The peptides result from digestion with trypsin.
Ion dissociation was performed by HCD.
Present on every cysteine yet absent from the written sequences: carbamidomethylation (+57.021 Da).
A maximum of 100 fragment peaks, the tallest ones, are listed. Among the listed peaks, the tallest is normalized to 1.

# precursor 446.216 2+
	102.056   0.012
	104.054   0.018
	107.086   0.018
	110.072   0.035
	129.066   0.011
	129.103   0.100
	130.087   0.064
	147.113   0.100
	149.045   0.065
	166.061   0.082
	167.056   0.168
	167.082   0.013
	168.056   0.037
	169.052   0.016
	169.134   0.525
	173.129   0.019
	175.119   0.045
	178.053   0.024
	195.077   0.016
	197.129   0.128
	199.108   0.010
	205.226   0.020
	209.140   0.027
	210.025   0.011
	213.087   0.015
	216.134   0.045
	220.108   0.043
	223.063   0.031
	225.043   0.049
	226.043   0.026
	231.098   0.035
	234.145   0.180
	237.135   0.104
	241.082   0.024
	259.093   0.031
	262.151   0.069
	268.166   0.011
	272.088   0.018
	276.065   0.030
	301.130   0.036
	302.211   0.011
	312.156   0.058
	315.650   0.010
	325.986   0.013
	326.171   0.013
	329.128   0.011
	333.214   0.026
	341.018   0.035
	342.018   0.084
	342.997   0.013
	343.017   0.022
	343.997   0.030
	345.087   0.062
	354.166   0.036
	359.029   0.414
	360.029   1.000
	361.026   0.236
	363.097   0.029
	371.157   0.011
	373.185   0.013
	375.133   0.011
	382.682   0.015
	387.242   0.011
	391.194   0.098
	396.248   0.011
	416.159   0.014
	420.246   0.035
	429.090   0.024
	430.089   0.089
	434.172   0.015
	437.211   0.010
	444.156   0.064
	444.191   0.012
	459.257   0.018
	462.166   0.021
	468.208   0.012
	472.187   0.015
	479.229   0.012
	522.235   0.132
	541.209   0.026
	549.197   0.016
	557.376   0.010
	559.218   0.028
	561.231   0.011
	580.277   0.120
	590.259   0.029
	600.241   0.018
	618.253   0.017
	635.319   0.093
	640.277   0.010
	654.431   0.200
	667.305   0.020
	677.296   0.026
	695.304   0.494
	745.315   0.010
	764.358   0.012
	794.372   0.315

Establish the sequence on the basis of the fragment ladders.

The uncharged mass of the precursor at m/z 446.216 (2+) is 890.417 Da.

Take water plus a proton (19.018) as the start and read the y series from the C-terminus:
y1 147.113: +128.095 = K
y2 234.145: +87.032 = S
y3 333.214: +99.069 = V
y4 420.246: +87.032 = S
y5 580.277: +160.031 = C(+57.02)
y6 695.304: +115.027 = D
y7 794.372: +99.068 = V
From the last y ion to the intact peptide (MH+): 97.05 = P

b series (read from the N-terminus; start 1.007, a proton):
b2 197.129: +196.122 = a mass that would fit P + V
b3 312.156: +115.027 = D
b4 472.187: +160.031 = C(+57.02)
b5 559.218: +87.031 = S
b(n) 745.315: +186.097 = a mass that would fit W, or S + V
From the final b ion to the whole peptide (MH+ minus water): 128.10 = K

The sequence assigned to this spectrum is PVDCSVSK, and its computed mass is 890.417 Da.

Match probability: 99%
Identified fragments: 129.103 = y1-18 | 130.087 = y1-17 | 147.113 = y1 | 169.134 = a2 | 197.129 = b2 | 216.134 = y2-18 | 234.145 = y2 | 312.156 = b3 | 333.214 = y3 | 345.087 = int(DCS-18) | 363.097 = int(DCS) | 375.133 = int(VDC) | 420.246 = y4 | 434.172 = int(CSVS) | 437.211 = p-18^2+ | 444.191 = a4 | 462.166 = int(VDCS) | 472.187 = b4 | 541.209 = b5-18 | 559.218 = b5 | 580.277 = y5 | 640.277 = b6-18 | 677.296 = y6-18 | 695.304 = y6 | 745.315 = b7 | 794.372 = y7